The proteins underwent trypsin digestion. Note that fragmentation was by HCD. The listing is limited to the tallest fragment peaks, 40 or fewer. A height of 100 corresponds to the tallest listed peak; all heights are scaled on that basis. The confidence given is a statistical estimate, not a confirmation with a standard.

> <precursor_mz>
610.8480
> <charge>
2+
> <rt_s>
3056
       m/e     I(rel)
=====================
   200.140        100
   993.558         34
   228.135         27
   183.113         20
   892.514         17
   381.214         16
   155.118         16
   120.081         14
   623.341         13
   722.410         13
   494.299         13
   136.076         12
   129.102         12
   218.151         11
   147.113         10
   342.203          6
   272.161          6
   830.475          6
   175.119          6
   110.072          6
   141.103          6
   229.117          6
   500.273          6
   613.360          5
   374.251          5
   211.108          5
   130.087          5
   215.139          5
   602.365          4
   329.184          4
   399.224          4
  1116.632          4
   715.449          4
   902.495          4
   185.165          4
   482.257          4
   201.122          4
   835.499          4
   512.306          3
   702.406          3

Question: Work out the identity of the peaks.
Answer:
147.11	y1 +K
218.15	y2 +A
381.21	y3 +Y
494.30	y4 +L
623.34	y5 +E
722.41	y6 +V
835.50	y7 +L
892.51	y8 +G
993.56	y9 +T
228.14	b2 +NL
329.18	b3 +T
129.10	y1-H2O
130.09	y1-NH3
201.12	y2-NH3
211.11	b2-NH3
482.26	b5-NH3
200.14	a2
215.14	int. LT
229.12	int. VE
272.16	int. LTG
342.20	int. LVE
399.22	int. GLVE
136.08	immonium Y

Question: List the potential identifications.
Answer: NLTGLVELYAK
Reliability: confident